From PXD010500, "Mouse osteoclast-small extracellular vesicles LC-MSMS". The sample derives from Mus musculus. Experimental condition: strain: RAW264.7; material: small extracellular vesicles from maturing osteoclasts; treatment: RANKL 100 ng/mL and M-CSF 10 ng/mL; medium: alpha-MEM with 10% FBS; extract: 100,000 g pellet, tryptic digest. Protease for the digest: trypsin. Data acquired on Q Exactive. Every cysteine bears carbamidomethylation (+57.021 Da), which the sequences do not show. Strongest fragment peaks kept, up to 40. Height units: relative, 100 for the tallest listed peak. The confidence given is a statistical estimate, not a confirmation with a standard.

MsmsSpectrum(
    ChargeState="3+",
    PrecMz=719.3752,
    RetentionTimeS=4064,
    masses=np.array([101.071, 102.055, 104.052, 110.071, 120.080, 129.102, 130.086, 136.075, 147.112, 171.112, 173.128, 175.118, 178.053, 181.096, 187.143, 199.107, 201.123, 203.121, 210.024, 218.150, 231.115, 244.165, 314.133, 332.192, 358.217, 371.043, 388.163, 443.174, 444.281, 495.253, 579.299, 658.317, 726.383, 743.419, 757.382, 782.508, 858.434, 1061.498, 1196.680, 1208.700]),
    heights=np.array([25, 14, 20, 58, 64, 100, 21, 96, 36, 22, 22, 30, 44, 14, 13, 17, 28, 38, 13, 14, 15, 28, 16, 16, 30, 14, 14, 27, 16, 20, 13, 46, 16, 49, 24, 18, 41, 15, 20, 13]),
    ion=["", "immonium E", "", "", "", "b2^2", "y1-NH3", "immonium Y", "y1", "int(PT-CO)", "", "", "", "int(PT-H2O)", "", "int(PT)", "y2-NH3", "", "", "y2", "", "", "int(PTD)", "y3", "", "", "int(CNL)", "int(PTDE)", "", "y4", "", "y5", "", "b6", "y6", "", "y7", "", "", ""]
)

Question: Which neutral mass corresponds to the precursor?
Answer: Mass (neutral) 2155.104 Da, computed as (m/z − 1.00728) × 3.

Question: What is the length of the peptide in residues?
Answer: The peptide is 18 residues long.

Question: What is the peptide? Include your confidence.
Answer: KKCNLVPTDEITVYYNAK
Assignment confidence: 0.99